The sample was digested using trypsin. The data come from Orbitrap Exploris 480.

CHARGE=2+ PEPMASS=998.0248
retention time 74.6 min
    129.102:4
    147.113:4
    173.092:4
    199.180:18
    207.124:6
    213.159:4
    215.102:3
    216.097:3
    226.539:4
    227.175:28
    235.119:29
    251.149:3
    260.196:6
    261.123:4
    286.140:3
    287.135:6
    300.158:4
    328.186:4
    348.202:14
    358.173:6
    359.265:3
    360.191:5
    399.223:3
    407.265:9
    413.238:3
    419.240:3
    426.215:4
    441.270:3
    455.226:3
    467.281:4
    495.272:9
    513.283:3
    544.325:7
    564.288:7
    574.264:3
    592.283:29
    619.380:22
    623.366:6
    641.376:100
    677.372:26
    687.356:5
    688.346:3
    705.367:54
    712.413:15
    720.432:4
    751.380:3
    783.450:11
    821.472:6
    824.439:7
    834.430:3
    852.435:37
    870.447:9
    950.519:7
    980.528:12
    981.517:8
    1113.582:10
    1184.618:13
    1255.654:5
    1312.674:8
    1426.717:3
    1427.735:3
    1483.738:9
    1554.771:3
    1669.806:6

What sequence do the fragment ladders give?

Precursor m/z = 998.0248, charge = 2+, neutral mass = 1994.035 Da.

Stepping through the y ions from the C-terminus, beginning from water plus a proton (19.018):
y1 147.113: +128.095 = K
y2 260.196: +113.083 = L/I
y3 359.265: +99.069 = V
y5 619.380: +260.115 = a mass that would fit L/I + M(+15.99), or P + Y
y6 720.432: +101.052 = T
y7 821.472: +101.040 = T
y8 950.519: +129.047 = E
y9 1113.582: +163.063 = Y
y10 1184.618: +71.036 = A
y11 1255.654: +71.036 = A
y12 1312.674: +57.020 = G
y13 1426.717: +114.043 = N
y14 1483.738: +57.021 = G
y15 1554.771: +71.033 = A
y16 1669.806: +115.035 = D
Step from the final y ion to the whole peptide (MH+): 325.24 = residues left unassigned

Reading the b ions from the N-terminus, with a proton (1.007) as the start:
b2 227.175: +226.168 = a mass that would fit L/I + L/I
b4 441.270: +214.095 = a mass that would fit D + V

From b 227.175, y 1669.806 and the neutral mass: 99.07 = V

The steps fix (226.168 Da)VDAGNGAAYETT(260.115 Da)VLK, where a mass stands for residues that they leave open. L stands for leucine or isoleucine, which have the same mass.

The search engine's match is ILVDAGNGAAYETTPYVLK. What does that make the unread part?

Gap 226.168 -> IL (226.168)
Gap 260.115 -> PY (260.116)
Calculated mass 1994.036 Da; observed 1994.035 Da.

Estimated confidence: secure, 99%
Explained peaks: {"227.18": "b2", "619.38": "y5", "199.18": "a2", "1184.62": "y10", "1113.58": "y9", "1483.74": "y14", "1312.67": "y12", "950.52": "y8", "1669.81": "y16", "821.47": "y7", "260.20": "y2", "360.19": "internal PYV", "1255.65": "y11", "147.11": "y1", "129.10": "y1-H2O", "720.43": "y6", "328.19": "internal LVD", "300.16": "internal TTP", "399.22": "internal LVDA", "1426.72": "y13", "1554.77": "y15", "286.14": "internal VDA", "441.27": "b4", "359.27": "y3"}